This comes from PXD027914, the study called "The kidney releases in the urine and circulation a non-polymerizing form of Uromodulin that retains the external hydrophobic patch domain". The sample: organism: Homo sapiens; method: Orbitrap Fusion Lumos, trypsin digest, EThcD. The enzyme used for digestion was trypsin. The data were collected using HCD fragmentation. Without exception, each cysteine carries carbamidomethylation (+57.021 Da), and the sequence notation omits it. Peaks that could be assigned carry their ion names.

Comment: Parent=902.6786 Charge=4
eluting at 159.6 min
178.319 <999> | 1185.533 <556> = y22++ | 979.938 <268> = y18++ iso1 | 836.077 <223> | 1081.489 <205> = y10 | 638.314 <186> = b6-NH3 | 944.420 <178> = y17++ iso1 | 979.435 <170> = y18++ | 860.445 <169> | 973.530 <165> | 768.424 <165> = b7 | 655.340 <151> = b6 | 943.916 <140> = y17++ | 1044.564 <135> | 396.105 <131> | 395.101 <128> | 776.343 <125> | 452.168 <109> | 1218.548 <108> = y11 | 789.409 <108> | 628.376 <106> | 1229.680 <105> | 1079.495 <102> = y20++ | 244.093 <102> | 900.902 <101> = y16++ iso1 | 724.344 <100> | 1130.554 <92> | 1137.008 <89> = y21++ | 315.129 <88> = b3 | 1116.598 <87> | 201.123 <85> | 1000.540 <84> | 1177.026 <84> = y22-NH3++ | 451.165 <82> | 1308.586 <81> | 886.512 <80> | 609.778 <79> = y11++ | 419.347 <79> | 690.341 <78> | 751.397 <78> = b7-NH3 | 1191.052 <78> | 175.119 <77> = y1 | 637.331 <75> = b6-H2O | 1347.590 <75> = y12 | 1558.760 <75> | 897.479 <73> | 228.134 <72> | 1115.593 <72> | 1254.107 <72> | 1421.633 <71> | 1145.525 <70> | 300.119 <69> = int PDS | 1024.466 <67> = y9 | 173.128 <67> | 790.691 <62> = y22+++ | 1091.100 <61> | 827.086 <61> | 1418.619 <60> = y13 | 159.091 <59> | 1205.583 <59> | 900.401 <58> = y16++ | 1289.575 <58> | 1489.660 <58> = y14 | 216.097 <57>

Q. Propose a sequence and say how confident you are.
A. QGEINLILNNEPDSLASYFAAEHGPSVCGMAFR (99%)

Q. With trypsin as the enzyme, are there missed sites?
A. Missed cleavages: none.